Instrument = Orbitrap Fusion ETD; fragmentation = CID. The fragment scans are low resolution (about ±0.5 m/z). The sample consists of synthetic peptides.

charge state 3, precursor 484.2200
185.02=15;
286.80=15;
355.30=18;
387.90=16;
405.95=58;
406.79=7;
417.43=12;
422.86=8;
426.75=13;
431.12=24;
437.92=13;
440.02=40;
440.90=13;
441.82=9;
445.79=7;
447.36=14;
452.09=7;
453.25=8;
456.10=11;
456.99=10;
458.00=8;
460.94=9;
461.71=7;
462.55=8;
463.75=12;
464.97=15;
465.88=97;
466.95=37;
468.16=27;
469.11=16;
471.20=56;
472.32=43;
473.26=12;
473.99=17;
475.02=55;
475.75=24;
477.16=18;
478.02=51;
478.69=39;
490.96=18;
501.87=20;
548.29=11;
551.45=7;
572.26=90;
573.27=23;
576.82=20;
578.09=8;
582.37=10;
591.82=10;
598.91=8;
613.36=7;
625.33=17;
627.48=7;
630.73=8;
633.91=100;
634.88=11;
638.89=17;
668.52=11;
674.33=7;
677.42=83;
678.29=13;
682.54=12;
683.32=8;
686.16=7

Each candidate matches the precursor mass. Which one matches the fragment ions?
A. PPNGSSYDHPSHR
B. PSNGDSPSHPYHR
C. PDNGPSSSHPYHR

The answer is B. b and y ions that find a matching peak: 5 for A, 14 for B and 8 for C.

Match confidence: firm
Marked peaks:
185.02  b2
440.02  b9^2+
447.36  y7^2+
452.09  y12^3+
453.25  b5-H2O
471.20  b5
475.02  y3
490.96  y8^2+
548.29  y9^2+
572.26  y4
573.27  y4 13C
576.82  y10^2+
633.91  y11^2+
638.89  b12^2+
677.42  y12^2+